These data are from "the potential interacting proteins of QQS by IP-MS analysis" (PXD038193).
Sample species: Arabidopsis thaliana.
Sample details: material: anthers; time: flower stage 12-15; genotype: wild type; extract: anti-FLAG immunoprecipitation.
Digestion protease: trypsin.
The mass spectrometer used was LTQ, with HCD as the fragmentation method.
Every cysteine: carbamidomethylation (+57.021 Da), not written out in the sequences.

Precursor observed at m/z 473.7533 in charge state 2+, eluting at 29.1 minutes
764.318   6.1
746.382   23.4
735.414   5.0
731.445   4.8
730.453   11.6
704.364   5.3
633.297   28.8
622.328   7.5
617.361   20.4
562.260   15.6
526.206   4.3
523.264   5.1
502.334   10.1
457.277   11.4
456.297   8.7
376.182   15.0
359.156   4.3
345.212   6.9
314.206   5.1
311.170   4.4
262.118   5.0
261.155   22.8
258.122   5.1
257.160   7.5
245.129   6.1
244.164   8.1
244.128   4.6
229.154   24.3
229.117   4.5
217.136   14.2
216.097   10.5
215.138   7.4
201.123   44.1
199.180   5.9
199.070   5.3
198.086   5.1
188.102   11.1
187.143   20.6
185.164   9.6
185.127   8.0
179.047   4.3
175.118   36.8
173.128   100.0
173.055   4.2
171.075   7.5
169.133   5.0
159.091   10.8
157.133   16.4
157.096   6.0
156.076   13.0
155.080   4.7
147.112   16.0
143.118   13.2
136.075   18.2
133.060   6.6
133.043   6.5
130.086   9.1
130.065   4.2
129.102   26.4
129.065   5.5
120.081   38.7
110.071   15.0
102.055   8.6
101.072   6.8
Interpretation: SLIAWDNK
Conf.: 99%
Elemental formula: C43H67N11O13
Bonds covered: 6 of 7
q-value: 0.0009
Order not fixed by the main ion series: S1-L2
Ions assigned:
764.318   6.1 "?"
746.382   23.4 "y6"
735.414   5.0 "?"
731.445   4.8 "?"
730.453   11.6 "?"
704.364   5.3 "?"
633.297   28.8 "y5"
622.328   7.5 "?"
617.361   20.4 "?"
562.260   15.6 "y4"
526.206   4.3 "?"
523.264   5.1 "?"
502.334   10.1 "?"
457.277   11.4 "?"
456.297   8.7 "?"
376.182   15.0 "y3"
359.156   4.3 "y3-NH3"
345.212   6.9 "?"
314.206   5.1 "b3"
311.170   4.4 "?"
262.118   5.0 "?"
261.155   22.8 "y2"
258.122   5.1 "?"
257.160   7.5 "?"
245.129   6.1 "?"
244.164   8.1 "?"
244.128   4.6 "y2-NH3"
229.154   24.3 "?"
229.117   4.5 "?"
217.136   14.2 "?"
216.097   10.5 "?"
215.138   7.4 "?"
201.123   44.1 "b2"
199.180   5.9 "?"
199.070   5.3 "?"
198.086   5.1 "?"
188.102   11.1 "?"
187.143   20.6 "?"
185.164   9.6 "?"
185.127   8.0 "?"
179.047   4.3 "?"
175.118   36.8 "?"
173.128   100.0 "a2"
173.055   4.2 "?"
171.075   7.5 "?"
169.133   5.0 "?"
159.091   10.8 "imm(W)"
157.133   16.4 "?"
157.096   6.0 "?"
156.076   13.0 "?"
155.080   4.7 "?"
147.112   16.0 "y1"
143.118   13.2 "?"
136.075   18.2 "?"
133.060   6.6 "?"
133.043   6.5 "?"
130.086   9.1 "y1-NH3"
130.065   4.2 "?"
129.102   26.4 "y1-H2O"
129.065   5.5 "?"
120.081   38.7 "?"
110.071   15.0 "?"
102.055   8.6 "?"
101.072   6.8 "?"